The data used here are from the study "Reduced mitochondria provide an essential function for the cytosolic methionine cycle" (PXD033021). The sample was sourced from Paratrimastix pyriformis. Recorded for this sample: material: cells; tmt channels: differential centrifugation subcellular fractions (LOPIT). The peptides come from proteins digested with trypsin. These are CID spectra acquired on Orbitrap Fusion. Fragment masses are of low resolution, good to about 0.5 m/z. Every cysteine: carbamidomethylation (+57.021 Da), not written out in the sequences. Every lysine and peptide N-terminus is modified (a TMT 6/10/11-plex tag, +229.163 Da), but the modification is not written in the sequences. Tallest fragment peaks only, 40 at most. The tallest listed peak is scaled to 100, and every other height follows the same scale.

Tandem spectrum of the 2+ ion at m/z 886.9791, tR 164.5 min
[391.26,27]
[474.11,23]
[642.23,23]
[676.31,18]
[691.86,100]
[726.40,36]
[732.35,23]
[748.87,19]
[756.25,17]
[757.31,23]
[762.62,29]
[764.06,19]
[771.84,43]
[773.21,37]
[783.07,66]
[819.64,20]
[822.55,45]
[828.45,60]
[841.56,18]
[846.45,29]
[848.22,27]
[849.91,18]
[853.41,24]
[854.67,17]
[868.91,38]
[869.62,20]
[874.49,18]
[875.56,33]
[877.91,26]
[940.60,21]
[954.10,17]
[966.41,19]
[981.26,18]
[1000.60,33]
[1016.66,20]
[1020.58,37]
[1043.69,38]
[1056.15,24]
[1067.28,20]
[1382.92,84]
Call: MIVAIENPADVCIV (prob. 0.85); alternatively something unlisted (prob. 0.15)
PTMs: only the fixed ones
Formula: C75[13C]4H134N17[15N]O23S2
Mass error: +1.2 ppm
Protein: Small ribosomal subunit protein uS2 (PAPYR_6278, A0ABQ8UFG5)
Position in protein: 375-388
Peptide ends: one end was not made by the enzyme
Residues the ladder does not order: M1-I2, V3-I5, E6-N7, A9-V11, C12-V14
Matched peaks:
1382.92 → b11
773.21 → y7
1000.60 → b7
391.26 → y3
877.91 → precursor-H2O(2+)
757.31 → b5
474.11 → b2
676.31 → y6